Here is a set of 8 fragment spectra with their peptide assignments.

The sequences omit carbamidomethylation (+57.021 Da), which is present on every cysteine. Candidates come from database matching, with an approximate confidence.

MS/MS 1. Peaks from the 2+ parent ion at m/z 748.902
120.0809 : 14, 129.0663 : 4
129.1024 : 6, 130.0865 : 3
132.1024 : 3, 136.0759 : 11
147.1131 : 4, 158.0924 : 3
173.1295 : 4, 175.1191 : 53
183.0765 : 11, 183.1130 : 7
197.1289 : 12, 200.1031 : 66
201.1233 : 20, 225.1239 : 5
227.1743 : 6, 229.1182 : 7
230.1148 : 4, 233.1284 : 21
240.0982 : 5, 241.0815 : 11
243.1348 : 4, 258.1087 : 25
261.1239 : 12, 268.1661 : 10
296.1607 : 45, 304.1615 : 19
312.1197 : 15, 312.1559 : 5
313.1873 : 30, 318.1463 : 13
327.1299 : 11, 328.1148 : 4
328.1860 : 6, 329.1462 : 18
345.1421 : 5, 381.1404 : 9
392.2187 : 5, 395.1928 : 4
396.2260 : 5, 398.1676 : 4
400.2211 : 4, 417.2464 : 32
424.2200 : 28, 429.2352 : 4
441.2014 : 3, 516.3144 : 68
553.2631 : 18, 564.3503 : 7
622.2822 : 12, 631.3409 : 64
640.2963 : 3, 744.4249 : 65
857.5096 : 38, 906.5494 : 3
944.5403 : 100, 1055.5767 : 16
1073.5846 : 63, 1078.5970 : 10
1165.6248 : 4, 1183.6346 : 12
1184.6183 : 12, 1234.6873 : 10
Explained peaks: 175.1191 is y1 +R; 304.1615 is y2 +E; 417.2464 is y3 +L; 516.3144 is y4 +V; 631.3409 is y5 +D; 744.4249 is y6 +L; 857.5096 is y7 +L; 944.5403 is y8 +S; 1073.5846 is y9 +E; 225.1239 is b2 +[-17.0265]-QI; 296.1607 is b3 +A; 424.2200 is b4 +Q; 553.2631 is b5 +E; 640.2963 is b6 +S; 158.0924 is y1-NH3; 400.2211 is y3-NH3; 1055.5767 is y9-H2O; 1183.6346 is y10-H2O; 1184.6183 is y10-NH3; 622.2822 is b6-H2O; 197.1289 is a2; 268.1661 is a3; 396.2260 is a4; 173.1295 is internal SL-CO; 183.1130 is internal SL-H2O; 200.1031 is internal AQ; 201.1233 is internal SL; 227.1743 is internal LL; 229.1182 is internal LD; 230.1148 is internal QE-CO; 240.0982 is internal QE-H2O; 243.1348 is internal LE; 258.1087 is internal QE; 313.1873 is internal IAQ; 327.1299 is internal QES-H2O; 328.1860 is internal LDV; 329.1462 is internal AQE; 345.1421 is internal QES; 429.2352 is internal SLLD
Possible sequences:
1. [-17.0265]-QIAQESLLDVLER, 0.99
Elemental formula: C65H109N17O23
Bond coverage: 11 of 12
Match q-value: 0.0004
Order taken from the database: Q1-I2

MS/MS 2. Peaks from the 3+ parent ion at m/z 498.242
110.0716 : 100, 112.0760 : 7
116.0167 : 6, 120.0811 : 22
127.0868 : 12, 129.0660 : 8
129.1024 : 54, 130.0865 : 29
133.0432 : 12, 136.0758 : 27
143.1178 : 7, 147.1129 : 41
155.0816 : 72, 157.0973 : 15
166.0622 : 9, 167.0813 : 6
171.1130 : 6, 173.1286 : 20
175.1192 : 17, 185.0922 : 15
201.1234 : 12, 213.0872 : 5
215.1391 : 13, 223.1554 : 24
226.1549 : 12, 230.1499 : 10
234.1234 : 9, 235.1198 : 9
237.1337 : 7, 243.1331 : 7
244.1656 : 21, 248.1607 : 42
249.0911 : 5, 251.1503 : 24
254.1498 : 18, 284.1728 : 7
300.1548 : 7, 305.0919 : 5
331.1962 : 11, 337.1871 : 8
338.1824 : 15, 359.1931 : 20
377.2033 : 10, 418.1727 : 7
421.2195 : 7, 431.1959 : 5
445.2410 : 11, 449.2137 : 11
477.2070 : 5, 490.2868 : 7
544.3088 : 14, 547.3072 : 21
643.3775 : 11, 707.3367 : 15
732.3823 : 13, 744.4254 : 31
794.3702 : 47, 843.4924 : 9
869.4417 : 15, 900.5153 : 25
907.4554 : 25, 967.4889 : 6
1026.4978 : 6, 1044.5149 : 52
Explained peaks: 147.1129 is y1 +K; 248.1607 is y2 +T; 377.2033 is y3 +E; 490.2868 is y4 +L; 547.3072 is y5 +G; 707.3367 is y6 +C; 794.3702 is y7 +S; 907.4554 is y8 +I; 1044.5149 is y9 +H; 249.0911 is b2 +M[+15.9949]T; 129.1024 is y1-H2O; 130.0865 is y1-NH3; 230.1499 is y2-H2O; 359.1931 is y3-H2O; 237.1337 is y4-NH3^2; 1026.4978 is y9-H2O; 185.0922 is b2-CH4SO; 431.1959 is b4-H2O; 143.1178 is internal GL-CO; 171.1130 is internal GL; 173.1286 is internal TV-CO; 201.1234 is internal TV; 215.1391 is internal LE-CO; 223.1554 is internal HI-CO; 243.1331 is internal LE; 251.1503 is internal HI; 300.1548 is internal GLE; 305.0919 is internal SCG; 338.1824 is internal TVH; 418.1727 is internal ISCG; 110.0716 is immonium H; 133.0432 is immonium C(cam)
Possible sequences:
1. M[+15.9949]TTVHISCGLETK, 0.99
Elemental formula: C61H105N17O22S2
Bond coverage: 10 of 12
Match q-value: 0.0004
Order taken from the database: M1-T2, T3-V4

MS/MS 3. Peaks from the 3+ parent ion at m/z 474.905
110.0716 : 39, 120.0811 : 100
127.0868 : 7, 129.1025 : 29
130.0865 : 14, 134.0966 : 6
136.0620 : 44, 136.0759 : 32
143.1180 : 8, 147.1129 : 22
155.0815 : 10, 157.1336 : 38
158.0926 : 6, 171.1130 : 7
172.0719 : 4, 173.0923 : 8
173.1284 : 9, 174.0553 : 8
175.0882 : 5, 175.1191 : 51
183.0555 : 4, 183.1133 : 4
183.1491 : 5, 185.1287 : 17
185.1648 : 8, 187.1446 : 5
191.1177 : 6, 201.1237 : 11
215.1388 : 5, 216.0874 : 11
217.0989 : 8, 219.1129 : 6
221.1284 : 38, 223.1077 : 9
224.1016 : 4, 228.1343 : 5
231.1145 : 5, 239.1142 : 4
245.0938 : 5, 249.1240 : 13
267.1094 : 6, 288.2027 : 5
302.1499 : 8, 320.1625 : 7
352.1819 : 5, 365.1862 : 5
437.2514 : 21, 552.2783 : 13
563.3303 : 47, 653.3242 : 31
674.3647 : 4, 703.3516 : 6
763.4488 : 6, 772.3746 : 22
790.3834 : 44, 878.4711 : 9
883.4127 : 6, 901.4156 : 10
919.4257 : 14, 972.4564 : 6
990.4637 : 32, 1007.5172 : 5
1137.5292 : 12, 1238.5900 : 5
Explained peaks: 175.1191 is y1 +R; 437.2514 is y3 +YV; 552.2783 is y4 +D; 653.3242 is y5 +T; 790.3834 is y6 +H; 919.4257 is y7 +E; 990.4637 is y8 +A; 1137.5292 is y9 +F; 1238.5900 is y10 +T; 185.1287 is b2 +LA; 158.0926 is y1-NH3; 772.3746 is y6-H2O; 901.4156 is y7-H2O; 972.4564 is y8-H2O; 157.1336 is a2; 155.0815 is internal AT-H2O; 173.0923 is internal AT; 191.1177 is internal FA-CO; 219.1129 is internal FA; 221.1284 is internal TF-CO; 231.1145 is internal TF-H2O; 239.1142 is internal HT; 249.1240 is internal TF; 267.1094 is internal EH; 302.1499 is internal ATF-H2O; 320.1625 is internal ATF; 110.0716 is immonium H; 120.0811 is immonium F; 136.0759 is immonium Y
Possible sequences:
1. LATFAEHTDYVR, 0.99
Elemental formula: C64H95N17O20
Bond coverage: 9 of 11
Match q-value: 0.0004
Order taken from the database: L1-A2, Y10-V11

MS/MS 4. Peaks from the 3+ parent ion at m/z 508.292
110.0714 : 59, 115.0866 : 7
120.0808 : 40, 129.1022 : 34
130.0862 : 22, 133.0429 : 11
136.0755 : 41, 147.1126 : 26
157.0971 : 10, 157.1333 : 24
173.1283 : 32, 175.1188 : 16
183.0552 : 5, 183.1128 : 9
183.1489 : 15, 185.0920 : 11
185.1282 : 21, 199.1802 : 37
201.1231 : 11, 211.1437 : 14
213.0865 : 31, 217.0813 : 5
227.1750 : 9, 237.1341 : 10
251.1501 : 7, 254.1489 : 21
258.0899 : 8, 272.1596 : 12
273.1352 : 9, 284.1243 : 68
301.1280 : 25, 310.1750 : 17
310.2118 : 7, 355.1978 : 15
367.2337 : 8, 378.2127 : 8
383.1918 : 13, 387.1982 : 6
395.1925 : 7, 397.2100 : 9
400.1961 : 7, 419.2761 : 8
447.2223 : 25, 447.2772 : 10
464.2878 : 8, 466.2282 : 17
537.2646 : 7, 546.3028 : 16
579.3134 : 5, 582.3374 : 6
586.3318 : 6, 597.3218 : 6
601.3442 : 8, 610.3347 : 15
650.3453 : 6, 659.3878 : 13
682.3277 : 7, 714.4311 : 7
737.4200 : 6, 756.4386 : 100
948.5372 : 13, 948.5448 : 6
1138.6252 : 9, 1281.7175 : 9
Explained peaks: 147.1126 is y1 +K; 310.1750 is y2 +Y; 546.3028 is y4 +VH; 659.3878 is y5 +L; 756.4386 is y6 +P; 1138.6252 is y10; 185.1282 is b2 +IA; 272.1596 is b3 +S; 597.3218 is b6 +LPD; 129.1022 is y1-H2O; 130.0862 is y1-NH3; 254.1489 is b3-H2O; 367.2337 is b4-H2O; 464.2878 is b5-H2O; 579.3134 is b6-H2O; 650.3453 is b7-H2O; 157.1333 is a2; 284.1243 is internal PDA; 310.2118 is internal VPL; 383.1918 is internal PDAV; 397.2100 is internal LPDA; 400.1961 is internal VHY; 610.3347 is internal PLVHY; 110.0714 is immonium H; 136.0755 is immonium Y
Possible sequences:
1. IASLPDAVPLVHYK, 0.99
Elemental formula: C72H115N17O19
Bond coverage: 9 of 13
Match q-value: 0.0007
Order taken from the database: I1-A2, P5-D6, A7-V8, V11-H12

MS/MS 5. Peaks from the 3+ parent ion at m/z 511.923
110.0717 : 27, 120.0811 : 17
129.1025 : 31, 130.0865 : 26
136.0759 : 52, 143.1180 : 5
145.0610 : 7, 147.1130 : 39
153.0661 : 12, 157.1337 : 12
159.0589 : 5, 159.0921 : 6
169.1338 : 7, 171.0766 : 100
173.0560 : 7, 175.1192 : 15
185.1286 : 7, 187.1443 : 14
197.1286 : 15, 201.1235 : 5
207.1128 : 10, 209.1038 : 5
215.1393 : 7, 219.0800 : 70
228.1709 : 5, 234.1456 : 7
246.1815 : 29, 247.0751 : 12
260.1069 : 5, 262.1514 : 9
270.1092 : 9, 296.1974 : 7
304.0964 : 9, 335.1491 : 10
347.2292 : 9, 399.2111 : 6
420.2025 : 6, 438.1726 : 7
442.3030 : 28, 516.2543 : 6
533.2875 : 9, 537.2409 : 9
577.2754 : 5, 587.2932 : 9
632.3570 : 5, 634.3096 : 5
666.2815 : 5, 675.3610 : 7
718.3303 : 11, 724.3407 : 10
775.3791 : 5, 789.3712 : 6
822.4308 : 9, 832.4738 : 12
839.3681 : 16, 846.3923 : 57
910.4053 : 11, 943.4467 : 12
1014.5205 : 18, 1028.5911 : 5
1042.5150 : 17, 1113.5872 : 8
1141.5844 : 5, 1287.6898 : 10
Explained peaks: 147.1130 is y1 +K; 246.1815 is y2 +V; 442.3030 is y4 +PV; 1028.5911 is y9; 1287.6898 is y12 +GAM; 247.0751 is b2 +DM; 304.0964 is b3 +G; 129.1025 is y1-H2O; 130.0865 is y1-NH3; 228.1709 is y2-H2O; 219.0800 is a2; 260.1069 is internal MGA; 296.1974 is internal PVV; 516.2543 is internal FRPD; 120.0811 is immonium F
Possible sequences:
1. DMGAMAFRPDPVVK, 0.90
Elemental formula: C67H108N18O19S2
Bond coverage: 6 of 13
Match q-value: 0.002
Order taken from the database: D1-M2, A4-M5, A6-D10, P11-V12

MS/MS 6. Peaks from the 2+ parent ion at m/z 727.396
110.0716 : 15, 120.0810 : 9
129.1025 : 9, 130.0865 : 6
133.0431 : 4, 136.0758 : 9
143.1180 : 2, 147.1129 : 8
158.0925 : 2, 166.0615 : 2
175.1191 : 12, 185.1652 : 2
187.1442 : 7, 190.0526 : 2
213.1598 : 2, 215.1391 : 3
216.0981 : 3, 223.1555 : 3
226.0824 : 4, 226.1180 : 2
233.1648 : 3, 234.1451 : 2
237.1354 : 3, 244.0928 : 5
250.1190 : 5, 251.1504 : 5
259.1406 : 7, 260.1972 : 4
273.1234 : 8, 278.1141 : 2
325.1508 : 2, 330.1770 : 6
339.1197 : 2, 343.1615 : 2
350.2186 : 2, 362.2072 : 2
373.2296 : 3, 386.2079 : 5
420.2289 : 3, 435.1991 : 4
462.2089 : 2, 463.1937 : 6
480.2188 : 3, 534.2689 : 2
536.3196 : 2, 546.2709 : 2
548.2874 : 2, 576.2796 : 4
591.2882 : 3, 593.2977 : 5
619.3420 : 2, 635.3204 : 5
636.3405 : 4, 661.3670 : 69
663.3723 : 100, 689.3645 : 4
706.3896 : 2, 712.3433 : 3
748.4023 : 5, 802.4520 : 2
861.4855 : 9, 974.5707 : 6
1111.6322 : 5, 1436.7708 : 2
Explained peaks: 147.1129 is y1 +K; 260.1972 is y2 +L; 420.2289 is y3 +C; 534.2689 is y4 +N; 635.3204 is y5 +T; 748.4023 is y6 +I; 861.4855 is y7 +L; 974.5707 is y8 +L; 1111.6322 is y9 +H; 663.3723 is y11^2 +DV; 244.0928 is b2 +QD; 343.1615 is b3 +V; 480.2188 is b4 +H; 593.2977 is b5 +L; 706.3896 is b6 +L; 129.1025 is y1-H2O; 130.0865 is y1-NH3; 226.0824 is b2-H2O; 325.1508 is b3-H2O; 462.2089 is b4-H2O; 463.1937 is b4-NH3; 576.2796 is b5-NH3; 689.3645 is b6-NH3; 802.4520 is b7-NH3; 216.0981 is a2; 187.1442 is internal IT-CO; 215.1391 is internal IT; 223.1555 is internal HL-CO; 237.1354 is internal VH; 251.1504 is internal HL; 350.2186 is internal VHL; 110.0716 is immonium H; 133.0431 is immonium C(cam)
Possible sequences:
1. QDVHLLITNCLK, 0.99
Elemental formula: C63H108N18O19S
Bond coverage: 11 of 11
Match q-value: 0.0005
Order taken from the database: none

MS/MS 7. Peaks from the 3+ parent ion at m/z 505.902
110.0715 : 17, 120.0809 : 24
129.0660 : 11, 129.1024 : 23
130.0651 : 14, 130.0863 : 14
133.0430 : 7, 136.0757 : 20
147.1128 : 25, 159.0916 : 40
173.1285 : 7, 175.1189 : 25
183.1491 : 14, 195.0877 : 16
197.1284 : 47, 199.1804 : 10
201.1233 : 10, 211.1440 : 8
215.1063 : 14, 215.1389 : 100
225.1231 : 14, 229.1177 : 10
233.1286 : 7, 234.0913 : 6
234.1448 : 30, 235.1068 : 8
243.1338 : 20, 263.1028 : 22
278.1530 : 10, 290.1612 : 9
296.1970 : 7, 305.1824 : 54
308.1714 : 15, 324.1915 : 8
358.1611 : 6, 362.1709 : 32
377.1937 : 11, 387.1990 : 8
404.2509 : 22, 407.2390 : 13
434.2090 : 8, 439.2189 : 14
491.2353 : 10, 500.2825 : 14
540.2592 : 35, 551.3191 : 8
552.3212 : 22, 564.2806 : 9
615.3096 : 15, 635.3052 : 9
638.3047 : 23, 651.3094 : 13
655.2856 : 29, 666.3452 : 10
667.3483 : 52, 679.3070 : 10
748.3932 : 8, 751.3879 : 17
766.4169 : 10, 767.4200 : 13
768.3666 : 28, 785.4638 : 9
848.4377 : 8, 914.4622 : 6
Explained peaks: 175.1189 is y1 +R; 564.2806 is y4 +LM[+15.9949]E; 679.3070 is y5 +D; 195.0877 is b2 +HG; 308.1714 is b3 +L; 407.2390 is b4 +V; 651.3094 is b6 +ED; 387.1990 is y3-CH4SO; 500.2825 is y4-CH4SO; 615.3096 is y5-CH4SO; 290.1612 is b3-H2O; 110.0715 is immonium H; 159.0916 is immonium W
Possible sequences:
1. HGLVEDWDLM[+15.9949]ER, 0.90
Elemental formula: C65H98N18O22S
Bond coverage: 7 of 11
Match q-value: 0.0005
Order taken from the database: H1-G2, E5-D6, L9-E11

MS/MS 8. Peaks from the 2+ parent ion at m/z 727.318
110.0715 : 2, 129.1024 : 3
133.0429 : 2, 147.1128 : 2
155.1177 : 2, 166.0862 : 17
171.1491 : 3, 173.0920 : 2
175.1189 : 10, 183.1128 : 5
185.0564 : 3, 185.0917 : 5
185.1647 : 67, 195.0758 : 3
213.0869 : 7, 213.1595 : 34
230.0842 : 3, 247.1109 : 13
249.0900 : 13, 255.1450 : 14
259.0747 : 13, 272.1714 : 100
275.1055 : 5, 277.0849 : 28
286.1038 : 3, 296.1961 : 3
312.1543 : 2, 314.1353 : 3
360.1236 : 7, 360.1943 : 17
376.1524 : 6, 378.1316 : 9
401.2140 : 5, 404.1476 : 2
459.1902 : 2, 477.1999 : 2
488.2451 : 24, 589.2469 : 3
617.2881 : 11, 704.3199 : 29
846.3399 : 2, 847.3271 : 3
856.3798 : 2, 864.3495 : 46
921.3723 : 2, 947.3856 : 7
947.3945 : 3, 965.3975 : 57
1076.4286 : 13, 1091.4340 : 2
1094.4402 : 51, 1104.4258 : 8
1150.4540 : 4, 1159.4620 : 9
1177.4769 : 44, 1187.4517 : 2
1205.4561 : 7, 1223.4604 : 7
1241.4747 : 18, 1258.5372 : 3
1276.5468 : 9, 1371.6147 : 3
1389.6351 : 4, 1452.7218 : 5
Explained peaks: 175.1189 is y1 +R; 272.1714 is y2 +P; 401.2140 is y3 +E; 488.2451 is y4 +S; 617.2881 is y5 +E; 704.3199 is y6 +S; 864.3495 is y7 +C; 965.3975 is y8 +T; 1094.4402 is y9 +E; 1241.4747 is y10 +M[+15.9949]; 213.1595 is b2 +IV; 360.1943 is b3 +M[+15.9949]; 255.1450 is y2-NH3; 846.3399 is y7-H2O; 847.3271 is y7-NH3; 947.3856 is y8-H2O; 1076.4286 is y9-H2O; 1177.4769 is y10-CH4SO; 1223.4604 is y10-H2O; 1276.5468 is y11-CH4SO; 296.1961 is b3-CH4SO; 185.1647 is a2; 247.1109 is internal VM[+15.9949]; 249.0900 is internal M[+15.9949]E-CO; 259.0747 is internal M[+15.9949]E-H2O; 277.0849 is internal M[+15.9949]E; 314.1353 is internal SEP; 360.1236 is internal M[+15.9949]ET-H2O; 376.1524 is internal VM[+15.9949]E; 378.1316 is internal M[+15.9949]ET; 477.1999 is internal VM[+15.9949]ET; 133.0429 is immonium C(cam)
Possible sequences:
1. IVM[+15.9949]ETCSESEPR, 0.99
Elemental formula: C57H96N16O24S2
Bond coverage: 10 of 11
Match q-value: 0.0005
Order taken from the database: I1-V2

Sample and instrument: Species listed for the study: Spodoptera frugiperda and Trichoplusia ni. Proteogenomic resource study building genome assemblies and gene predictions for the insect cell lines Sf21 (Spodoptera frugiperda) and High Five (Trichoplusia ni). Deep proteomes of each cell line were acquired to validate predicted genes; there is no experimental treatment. The proteins underwent trypsin digestion. Where isotope peaks gave a fragment's charge, it was converted to its singly charged m/z.